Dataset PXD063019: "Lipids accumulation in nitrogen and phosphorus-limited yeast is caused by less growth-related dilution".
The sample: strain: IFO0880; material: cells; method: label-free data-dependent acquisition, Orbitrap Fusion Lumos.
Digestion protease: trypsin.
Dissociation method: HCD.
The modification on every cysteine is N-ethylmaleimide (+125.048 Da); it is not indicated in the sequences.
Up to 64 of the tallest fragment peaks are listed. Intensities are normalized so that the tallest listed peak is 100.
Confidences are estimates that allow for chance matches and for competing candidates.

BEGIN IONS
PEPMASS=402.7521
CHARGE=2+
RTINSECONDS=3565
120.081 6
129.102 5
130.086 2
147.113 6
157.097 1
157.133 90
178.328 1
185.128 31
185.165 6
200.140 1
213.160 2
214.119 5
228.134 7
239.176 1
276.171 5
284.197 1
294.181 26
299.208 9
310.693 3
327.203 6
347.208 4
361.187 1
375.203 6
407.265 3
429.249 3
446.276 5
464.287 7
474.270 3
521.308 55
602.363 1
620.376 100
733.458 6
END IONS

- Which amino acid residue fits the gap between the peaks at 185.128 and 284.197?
  Gap 99.069: valine (V), residue mass 99.068.

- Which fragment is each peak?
  120.081,imm F
129.102,y1-18
130.086,y1-17
147.113,y1
157.097,int VG
157.133,a2
185.128,b2
185.165,int LV-28
213.160,int LV
214.119,int VGG
228.134,int GGL
276.171,y2-18
284.197,b3
294.181,y2
310.693,y6^2
327.203,int LVGG
375.203,int GGLF
407.265,y3
446.276,y4-18
464.287,y4
521.308,y5
620.376,y6
733.458,y7

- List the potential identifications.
  ALVGGLFK (confident, 99%)